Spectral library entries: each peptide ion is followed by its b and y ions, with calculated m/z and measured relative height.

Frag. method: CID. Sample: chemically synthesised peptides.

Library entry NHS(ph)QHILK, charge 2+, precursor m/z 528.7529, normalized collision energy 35
252.109 6 b2
255.674 1 y4++
260.197 5 y2
342.616 6 b5++
373.281 6 y3
399.158 9 b6++
403.202 3 y6++
419.107 4 b3
455.700 4 b7++
471.731 40 y7++
510.340 100 y4
547.166 3 b4
638.398 8 y5
684.225 4 b5
797.309 4 b6
805.397 7 y6
910.393 7 b7

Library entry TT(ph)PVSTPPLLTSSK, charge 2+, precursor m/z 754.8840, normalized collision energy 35
234.145 1 y2
283.069 6 b2
321.177 4 y3
373.226 1 y7++
422.225 8 y4
472.277 2 y9++
479.190 19 b4
535.309 7 y5
565.327 4 y11++
566.222 12 b5
613.853 100 y12++
648.393 2 y6
667.270 2 b6
704.360 5 y13++
745.445 37 y7
842.498 90 y8
943.546 27 y9
974.459 1 b9
1030.578 38 y10
1087.543 2 b10
1129.646 2 y11
1226.699 14 y12
1362.655 3 b13

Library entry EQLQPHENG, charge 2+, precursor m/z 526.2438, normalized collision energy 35
258.108 2 b2
371.193 2 b3
397.693 3 y7++
456.184 2 y4
461.723 1 y8++
488.728 2 b8++
499.251 6 b4
553.237 100 y5
681.295 11 y6
794.379 6 y7

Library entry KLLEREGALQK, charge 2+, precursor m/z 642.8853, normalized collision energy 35
242.186 4 b2
258.661 1 y5++
275.171 4 y2
355.270 2 b3
388.255 6 y3
449.261 3 b8++
459.293 3 y4
484.313 5 b4
505.803 14 b9++
516.314 13 y5
522.296 20 y9++
569.833 50 b10++
578.838 100 y10++
769.457 16 b6
801.458 16 y7
826.478 6 b7
897.515 21 b8
930.500 12 y8
1010.599 37 b9
1043.584 22 y9
1138.658 17 b10
1156.668 15 y10

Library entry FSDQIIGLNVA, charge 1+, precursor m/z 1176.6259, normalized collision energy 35
586.356 7 y6
591.277 2 b5
699.440 1 y7
704.361 9 b6
761.383 4 b7
827.499 1 y8
874.467 22 b8
942.525 2 y9
988.510 14 b9
1087.578 100 b10

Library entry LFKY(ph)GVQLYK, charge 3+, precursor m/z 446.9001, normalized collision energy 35
147.113 3 y1
261.160 3 b2
276.163 3 y4++
310.176 6 y2
325.697 2 y5++
345.157 2 b5++
389.255 3 b3
394.691 6 b6++
423.260 16 y3
458.720 3 b7++
515.262 4 b8++
539.770 23 y8++
551.319 14 y4
596.794 2 b9++
613.305 100 y9++
632.284 1 b4
650.387 2 y5
689.306 1 b5
788.374 3 b6
916.433 1 b7
950.438 1 y7